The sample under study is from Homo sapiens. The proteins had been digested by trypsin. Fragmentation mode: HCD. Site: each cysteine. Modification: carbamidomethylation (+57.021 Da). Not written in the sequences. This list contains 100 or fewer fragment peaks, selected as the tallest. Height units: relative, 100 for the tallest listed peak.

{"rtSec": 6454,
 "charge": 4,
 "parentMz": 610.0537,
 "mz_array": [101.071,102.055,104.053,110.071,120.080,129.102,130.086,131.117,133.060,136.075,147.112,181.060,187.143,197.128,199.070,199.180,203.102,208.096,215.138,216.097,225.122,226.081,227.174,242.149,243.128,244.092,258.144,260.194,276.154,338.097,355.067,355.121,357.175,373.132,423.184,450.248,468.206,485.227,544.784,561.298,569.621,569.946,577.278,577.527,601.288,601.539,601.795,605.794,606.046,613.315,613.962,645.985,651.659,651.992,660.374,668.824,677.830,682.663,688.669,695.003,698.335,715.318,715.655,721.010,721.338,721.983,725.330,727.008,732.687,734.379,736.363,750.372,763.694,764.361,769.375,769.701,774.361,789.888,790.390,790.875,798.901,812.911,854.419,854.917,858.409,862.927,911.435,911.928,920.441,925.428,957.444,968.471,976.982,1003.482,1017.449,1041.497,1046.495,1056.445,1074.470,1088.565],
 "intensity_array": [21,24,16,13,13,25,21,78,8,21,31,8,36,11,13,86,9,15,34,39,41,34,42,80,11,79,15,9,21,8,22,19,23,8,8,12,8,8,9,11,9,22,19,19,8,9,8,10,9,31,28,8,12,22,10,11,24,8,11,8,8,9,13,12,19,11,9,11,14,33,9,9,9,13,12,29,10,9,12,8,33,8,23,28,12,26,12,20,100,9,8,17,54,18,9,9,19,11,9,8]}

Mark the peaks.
[(147.112, "y1"), (276.154, "y2"), (203.102, "y3^2+"), (561.298, "y4"), (1088.565, "y9"), (544.784, "y9^2+"), (613.315, "y10^2+"), (677.830, "y11^2+"), (734.379, "y12^2+"), (798.901, "y13^2+"), (862.927, "y14^2+"), (920.441, "y15^2+"), (613.962, "y15^3+"), (976.982, "y16^2+"), (651.659, "y16^3+"), (1041.497, "y17^2+"), (732.687, "y18^3+"), (242.149, "b2"), (485.227, "b4"), (764.361, "b19^3+"), (129.102, "y1-18"), (130.086, "y1-17"), (258.144, "y2-18"), (668.824, "y11-18^2+"), (789.888, "y13-18^2+"), (790.390, "y13-17^2+"), (854.419, "y14-17^2+"), (911.435, "y15-18^2+"), (911.928, "y15-17^2+"), (968.471, "y16-17^2+"), (225.122, "b2-17"), (468.206, "b4-17"), (605.794, "precursor-17^4+"), (355.121, "int(DQE-18)"), (357.175, "int(NEI)"), (373.132, "int(DQE)"), (101.071, "Imm-Q"), (102.055, "Imm-E"), (110.071, "Imm-H"), (606.046, "precursor-17^4+ iso1"), (651.992, "y16^3+ iso1"), (854.917, "y14-17^2+ iso1")]

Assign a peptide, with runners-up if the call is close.
  LQNEIDQELEHNNSLVREEK	99%

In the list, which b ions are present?
b2, b4 and b19.

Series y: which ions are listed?
y1, y2, y3, y4, y9, y10, y11, y12, y13, y14, y15, y16, y17 and y18.

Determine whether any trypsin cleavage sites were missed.
Uncut after R17; total 1.

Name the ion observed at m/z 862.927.
You are looking at y14^2+ at m/z 862.927, which corresponds to the last 14 residues (QELEHNNSLVREEK), charge 2+.